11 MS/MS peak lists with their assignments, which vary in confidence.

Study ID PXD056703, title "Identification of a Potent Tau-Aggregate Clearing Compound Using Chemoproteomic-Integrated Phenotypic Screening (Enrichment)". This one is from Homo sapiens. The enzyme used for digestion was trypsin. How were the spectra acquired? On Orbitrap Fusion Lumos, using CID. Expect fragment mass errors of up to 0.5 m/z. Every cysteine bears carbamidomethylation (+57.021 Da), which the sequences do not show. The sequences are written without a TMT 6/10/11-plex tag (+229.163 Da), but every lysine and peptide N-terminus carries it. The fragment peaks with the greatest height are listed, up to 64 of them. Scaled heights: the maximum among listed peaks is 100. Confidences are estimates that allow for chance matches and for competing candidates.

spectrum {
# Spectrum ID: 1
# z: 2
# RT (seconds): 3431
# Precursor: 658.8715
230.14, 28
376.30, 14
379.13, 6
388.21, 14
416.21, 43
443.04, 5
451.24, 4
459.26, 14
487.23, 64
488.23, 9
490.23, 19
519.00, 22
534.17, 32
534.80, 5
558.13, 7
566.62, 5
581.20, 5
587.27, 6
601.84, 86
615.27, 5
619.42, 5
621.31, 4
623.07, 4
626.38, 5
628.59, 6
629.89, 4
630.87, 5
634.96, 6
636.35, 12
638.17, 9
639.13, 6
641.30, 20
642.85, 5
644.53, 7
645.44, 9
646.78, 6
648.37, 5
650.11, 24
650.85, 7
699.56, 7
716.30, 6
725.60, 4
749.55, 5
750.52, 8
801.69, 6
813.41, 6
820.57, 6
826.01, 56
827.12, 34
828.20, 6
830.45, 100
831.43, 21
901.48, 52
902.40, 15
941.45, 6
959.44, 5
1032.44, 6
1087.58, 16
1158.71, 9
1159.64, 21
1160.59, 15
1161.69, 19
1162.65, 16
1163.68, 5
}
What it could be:
1. WAPNENK (confidence 60%)
Observed mass: 1315.728 Da
Labelled peaks:
y5: 830.45
b2: 487.23
y6: 901.48
b1: 416.21
p-H2O++: 650.11
y5 M+1: 831.43
y2: 490.23
y6 M+1: 902.40
a1: 388.21
a2: 459.26
y1: 376.30
b2 M+1: 488.23
b6: 941.45
y4-NH3: 716.30
y5-NH3: 813.41
y3: 619.42
y6++: 451.24

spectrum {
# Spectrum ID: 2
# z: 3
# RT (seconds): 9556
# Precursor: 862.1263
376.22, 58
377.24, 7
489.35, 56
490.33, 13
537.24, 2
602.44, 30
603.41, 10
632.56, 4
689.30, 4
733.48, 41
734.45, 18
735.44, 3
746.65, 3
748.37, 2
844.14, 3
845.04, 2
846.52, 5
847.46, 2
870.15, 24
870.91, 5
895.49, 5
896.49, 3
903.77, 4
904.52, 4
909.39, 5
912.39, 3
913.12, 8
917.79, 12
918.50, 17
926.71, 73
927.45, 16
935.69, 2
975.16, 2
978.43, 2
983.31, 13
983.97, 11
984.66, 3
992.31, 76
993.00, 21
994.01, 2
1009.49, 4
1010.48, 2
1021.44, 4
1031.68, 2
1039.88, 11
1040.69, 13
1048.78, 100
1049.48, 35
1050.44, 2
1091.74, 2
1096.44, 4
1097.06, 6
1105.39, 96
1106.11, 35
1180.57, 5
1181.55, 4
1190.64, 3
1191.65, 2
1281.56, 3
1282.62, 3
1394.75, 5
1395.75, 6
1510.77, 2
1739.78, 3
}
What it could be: no confident match
Observed mass: 2583.357 Da

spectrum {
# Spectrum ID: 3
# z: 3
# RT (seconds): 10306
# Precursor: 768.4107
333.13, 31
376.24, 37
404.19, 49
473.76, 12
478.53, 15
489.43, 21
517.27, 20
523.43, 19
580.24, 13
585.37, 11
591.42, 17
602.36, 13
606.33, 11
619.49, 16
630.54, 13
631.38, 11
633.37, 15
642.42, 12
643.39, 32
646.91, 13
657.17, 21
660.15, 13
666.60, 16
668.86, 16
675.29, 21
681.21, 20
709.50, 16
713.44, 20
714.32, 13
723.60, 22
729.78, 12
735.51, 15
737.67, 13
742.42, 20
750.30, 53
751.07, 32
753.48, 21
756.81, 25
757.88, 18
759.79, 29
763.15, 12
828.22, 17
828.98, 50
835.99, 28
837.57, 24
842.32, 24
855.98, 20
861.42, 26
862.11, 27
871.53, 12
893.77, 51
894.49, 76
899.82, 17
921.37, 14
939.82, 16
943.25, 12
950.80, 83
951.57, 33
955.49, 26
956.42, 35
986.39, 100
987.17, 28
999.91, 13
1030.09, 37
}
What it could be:
1. LLEEQLPEMMTELLASAR (confidence 90%)
Observed mass: 2302.210 Da | Order not fixed by the main ion series: L1-E3, E4-L6, P7-E12, S16-R18
Labelled peaks:
b15++: 986.39
b14++: 950.80
b13++: 893.77
y4: 404.19
y3: 333.13
b6: 955.49
b12++: 837.57
y12++: 675.29
b10-H2O++: 713.44
y5: 517.27
b3: 585.37

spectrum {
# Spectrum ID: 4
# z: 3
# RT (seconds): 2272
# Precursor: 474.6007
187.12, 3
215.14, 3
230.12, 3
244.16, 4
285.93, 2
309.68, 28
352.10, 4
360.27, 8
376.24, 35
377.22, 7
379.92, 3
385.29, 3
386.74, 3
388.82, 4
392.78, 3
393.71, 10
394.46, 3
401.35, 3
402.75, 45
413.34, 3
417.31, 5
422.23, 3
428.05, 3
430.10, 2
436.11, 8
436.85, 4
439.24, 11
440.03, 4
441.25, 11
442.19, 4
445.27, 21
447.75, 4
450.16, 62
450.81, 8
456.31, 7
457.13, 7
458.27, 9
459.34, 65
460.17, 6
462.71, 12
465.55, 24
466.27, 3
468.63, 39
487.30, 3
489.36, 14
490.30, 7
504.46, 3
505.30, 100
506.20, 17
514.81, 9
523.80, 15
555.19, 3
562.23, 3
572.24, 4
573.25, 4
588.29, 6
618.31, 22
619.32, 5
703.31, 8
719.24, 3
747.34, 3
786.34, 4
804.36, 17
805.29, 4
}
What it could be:
1. RCEELEK (confidence 75%)
Observed mass: 1420.780 Da
Labelled peaks:
y2: 505.30
b5++: 459.34
b5-H2O++: 450.16
b4++: 402.75
p-H2O+++: 468.63
y1: 376.24
y3++: 309.68
y3: 618.31
y2 M+1: 506.20
b4: 804.36
b6++: 523.80
y5++: 439.24
b4-H2O++: 393.71
b6-H2O++: 514.81
y1 M+1: 377.22
y3 M+1: 619.32
b4 M+1: 805.29
y4: 747.34
y2-H2O: 487.30

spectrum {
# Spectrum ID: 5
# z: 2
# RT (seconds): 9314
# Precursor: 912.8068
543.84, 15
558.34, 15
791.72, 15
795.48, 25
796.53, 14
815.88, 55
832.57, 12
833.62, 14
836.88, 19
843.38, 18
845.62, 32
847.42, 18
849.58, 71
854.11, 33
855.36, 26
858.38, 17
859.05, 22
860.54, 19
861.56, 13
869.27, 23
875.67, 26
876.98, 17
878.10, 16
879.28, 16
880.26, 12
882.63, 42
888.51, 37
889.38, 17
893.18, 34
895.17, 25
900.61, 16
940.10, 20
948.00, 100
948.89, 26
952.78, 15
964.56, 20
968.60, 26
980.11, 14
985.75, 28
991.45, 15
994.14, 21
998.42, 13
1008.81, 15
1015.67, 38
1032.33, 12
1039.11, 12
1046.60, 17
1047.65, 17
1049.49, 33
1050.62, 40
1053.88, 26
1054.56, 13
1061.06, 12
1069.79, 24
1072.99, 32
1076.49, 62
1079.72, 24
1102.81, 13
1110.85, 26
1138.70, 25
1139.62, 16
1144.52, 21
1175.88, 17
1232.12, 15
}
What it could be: none found
Observed mass: 1823.599 Da

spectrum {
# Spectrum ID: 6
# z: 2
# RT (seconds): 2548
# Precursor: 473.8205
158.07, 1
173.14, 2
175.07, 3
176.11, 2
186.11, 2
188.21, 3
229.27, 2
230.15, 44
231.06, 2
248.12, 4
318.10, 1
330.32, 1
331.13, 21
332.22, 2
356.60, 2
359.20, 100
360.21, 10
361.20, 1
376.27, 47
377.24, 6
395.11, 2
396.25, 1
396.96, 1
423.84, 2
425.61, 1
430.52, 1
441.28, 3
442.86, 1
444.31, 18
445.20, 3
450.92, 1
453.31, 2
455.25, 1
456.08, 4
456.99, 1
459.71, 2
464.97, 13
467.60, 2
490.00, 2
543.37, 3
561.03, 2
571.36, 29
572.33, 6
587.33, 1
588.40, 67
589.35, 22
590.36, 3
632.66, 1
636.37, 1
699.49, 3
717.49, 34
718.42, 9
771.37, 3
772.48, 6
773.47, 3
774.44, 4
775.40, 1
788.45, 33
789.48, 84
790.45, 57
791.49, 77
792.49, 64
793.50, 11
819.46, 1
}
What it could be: unidentified
Observed mass: 945.626 Da

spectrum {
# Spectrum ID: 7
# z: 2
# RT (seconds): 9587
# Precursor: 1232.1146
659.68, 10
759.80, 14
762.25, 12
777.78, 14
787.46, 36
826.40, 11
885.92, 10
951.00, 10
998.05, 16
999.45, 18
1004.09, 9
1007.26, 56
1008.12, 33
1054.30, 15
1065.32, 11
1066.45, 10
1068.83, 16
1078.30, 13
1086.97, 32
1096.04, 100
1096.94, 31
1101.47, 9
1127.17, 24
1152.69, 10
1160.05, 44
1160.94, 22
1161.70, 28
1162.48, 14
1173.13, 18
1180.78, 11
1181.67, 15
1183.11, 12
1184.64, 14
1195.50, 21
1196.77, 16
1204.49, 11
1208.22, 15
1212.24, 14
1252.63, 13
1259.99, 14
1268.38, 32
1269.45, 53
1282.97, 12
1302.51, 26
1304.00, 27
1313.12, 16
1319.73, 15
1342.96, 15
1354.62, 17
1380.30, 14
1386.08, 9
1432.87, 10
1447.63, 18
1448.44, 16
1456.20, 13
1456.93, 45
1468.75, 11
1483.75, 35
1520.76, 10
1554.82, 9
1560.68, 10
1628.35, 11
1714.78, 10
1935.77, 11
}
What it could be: no peptide assigned
Observed mass: 2462.215 Da

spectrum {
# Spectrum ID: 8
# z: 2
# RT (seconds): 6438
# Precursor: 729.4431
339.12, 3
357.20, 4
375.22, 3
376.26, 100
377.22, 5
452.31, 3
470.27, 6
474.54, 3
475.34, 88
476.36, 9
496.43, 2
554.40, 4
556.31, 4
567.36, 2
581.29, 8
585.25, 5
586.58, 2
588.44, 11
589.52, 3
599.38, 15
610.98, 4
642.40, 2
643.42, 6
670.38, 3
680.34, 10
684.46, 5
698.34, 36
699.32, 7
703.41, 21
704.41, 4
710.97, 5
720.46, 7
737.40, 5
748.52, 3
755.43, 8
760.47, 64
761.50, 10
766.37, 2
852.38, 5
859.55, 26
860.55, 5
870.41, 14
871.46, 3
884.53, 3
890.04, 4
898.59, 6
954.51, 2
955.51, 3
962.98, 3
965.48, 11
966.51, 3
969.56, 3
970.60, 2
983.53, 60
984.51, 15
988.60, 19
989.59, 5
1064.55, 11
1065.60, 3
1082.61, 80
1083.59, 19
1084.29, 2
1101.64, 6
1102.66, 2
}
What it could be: no reliable match
Observed mass: 1456.872 Da

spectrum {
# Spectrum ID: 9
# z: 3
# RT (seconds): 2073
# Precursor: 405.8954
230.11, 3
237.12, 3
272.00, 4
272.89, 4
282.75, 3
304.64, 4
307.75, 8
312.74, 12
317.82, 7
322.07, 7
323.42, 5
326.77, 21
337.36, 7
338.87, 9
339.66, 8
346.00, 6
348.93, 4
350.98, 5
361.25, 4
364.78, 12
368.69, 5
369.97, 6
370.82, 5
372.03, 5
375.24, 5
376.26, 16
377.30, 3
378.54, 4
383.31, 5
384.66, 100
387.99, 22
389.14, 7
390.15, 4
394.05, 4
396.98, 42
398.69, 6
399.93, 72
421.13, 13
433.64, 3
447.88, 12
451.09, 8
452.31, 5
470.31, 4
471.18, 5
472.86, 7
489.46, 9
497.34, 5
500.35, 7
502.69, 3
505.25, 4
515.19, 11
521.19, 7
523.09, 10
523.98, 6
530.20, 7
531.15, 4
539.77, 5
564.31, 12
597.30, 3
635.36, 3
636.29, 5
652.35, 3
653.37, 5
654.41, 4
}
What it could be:
1. ALTHLEM[Oxidation]R (confidence 50%)
Observed mass: 1214.664 Da
Labelled peaks:
p-H2O+++: 399.93
b4++: 326.77
y4: 564.31
b6++: 447.88
b3: 515.19
y3: 451.09
y2: 322.07
b4: 652.35

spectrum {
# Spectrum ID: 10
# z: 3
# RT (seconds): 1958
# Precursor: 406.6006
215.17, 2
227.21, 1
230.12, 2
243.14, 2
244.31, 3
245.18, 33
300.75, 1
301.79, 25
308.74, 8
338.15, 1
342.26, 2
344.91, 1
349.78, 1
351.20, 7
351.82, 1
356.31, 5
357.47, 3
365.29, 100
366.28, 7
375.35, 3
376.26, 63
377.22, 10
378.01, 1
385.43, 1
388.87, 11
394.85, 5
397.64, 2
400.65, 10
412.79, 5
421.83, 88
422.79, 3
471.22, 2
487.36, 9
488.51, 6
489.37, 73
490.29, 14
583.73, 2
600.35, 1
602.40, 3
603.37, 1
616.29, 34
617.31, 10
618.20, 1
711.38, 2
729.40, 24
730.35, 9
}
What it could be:
1. SGLELLK (confidence 85%)
Observed mass: 1216.780 Da | Order not fixed by the main ion series: S1-L3
Labelled peaks:
b5++: 365.29
b6++: 421.83
y2: 489.37
y1: 376.26
b4: 616.29
y2++: 245.18
y3++: 301.79
b5: 729.40
y2 M+1: 490.29
p-H2O+++: 400.65
y1 M+1: 377.22
b4 M+1: 617.31
b3: 487.36
b5 M+1: 730.35
b4++: 308.74
b6-H2O++: 412.79
y3: 602.40
y3 M+1: 603.37

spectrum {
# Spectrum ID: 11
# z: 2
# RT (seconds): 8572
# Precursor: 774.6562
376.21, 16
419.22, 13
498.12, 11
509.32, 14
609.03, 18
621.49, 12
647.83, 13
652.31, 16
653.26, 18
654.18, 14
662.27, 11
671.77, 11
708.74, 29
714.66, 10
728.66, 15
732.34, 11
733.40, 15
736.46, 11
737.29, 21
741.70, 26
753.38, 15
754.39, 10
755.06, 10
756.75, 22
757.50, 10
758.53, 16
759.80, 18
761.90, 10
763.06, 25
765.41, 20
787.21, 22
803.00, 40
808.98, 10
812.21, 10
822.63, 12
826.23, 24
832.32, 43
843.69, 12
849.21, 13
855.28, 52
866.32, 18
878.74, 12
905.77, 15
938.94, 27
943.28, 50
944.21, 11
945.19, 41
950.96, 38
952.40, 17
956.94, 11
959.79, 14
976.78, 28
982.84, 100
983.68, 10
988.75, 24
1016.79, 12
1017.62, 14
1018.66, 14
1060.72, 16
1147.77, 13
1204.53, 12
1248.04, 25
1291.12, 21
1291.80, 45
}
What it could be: none found
Observed mass: 1547.298 Da